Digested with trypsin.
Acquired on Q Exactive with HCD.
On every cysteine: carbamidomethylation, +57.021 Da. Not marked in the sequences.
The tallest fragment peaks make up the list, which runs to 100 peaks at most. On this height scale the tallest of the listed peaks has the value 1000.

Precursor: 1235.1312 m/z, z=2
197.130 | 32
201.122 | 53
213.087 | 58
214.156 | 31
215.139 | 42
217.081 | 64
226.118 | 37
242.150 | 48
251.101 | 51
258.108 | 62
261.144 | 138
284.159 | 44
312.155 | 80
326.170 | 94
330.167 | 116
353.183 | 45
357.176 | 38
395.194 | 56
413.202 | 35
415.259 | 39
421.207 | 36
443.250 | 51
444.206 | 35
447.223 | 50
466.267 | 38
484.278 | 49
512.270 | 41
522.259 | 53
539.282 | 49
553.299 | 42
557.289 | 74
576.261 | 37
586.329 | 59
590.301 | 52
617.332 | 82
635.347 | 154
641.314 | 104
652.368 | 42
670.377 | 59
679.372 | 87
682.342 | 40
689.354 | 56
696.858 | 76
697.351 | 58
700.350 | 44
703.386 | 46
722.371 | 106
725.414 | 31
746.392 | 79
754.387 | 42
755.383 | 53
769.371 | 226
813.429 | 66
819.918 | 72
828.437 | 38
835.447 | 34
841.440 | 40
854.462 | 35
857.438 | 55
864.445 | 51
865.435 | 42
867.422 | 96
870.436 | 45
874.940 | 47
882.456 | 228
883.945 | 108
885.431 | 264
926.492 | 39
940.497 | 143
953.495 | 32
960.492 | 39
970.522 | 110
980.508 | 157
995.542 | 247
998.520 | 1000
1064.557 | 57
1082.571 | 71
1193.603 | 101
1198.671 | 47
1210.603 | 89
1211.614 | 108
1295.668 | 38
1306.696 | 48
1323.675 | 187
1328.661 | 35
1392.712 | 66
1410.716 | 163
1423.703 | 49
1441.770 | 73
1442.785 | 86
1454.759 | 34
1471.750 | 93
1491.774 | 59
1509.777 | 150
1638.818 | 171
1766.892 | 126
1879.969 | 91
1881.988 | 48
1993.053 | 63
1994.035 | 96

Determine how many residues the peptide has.
21 residues long.

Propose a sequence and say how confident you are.
1. KYETLSYLPDLSVEQLLSEIE [0.99]

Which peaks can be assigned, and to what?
[(998.52, "b8"), (885.43, "b7"), (1323.68, "b11"), (1638.82, "b14"), (1410.72, "b12"), (980.51, "b8-H2O"), (635.35, "b5"), (1509.78, "b13"), (940.50, "b16++"), (261.14, "y2"), (1766.89, "b15"), (330.17, "int. LSE"), (970.52, "a8"), (883.95, "b15++"), (1211.61, "b10 isotope"), (722.37, "b6"), (641.31, "int. PDLSVE"), (867.42, "b7-H2O"), (326.17, "int. LPD"), (1471.75, "y13"), (1879.97, "b16"), (1210.60, "b10"), (617.33, "b5-H2O"), (312.16, "int. LSE-H2O"), (746.39, "b13-H2O++"), (696.86, "b12-H2O++"), (819.92, "b14++"), (813.43, "y7-H2O"), (1392.71, "b12-H2O"), (217.08, "int. SE"), (1993.05, "b17"), (258.11, "int. EQ"), (1491.77, "b13-H2O"), (213.09, "int. PD"), (697.35, "b12-NH3++"), (857.44, "a7"), (522.26, "b4"), (755.38, "b13++"), (201.12, "int. LS"), (590.30, "y5"), (443.25, "int. LLSE"), (251.10, "int. SY"), (484.28, "int. EQLL"), (242.15, "int. QL"), (874.94, "b15-H2O++"), (703.39, "y6"), (215.14, "int. TL"), (512.27, "int. PDLSV"), (960.49, "y8"), (357.18, "int. VEQ"), (421.21, "b3"), (444.21, "int. SVEQ"), (413.20, "int. PDLS"), (197.13, "int. TL-H2O"), (214.16, "int. QL-CO")]

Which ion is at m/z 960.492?
The ion y8 accounts for m/z 960.492: the last 8 residues (EQLLSEIE), charge 1+.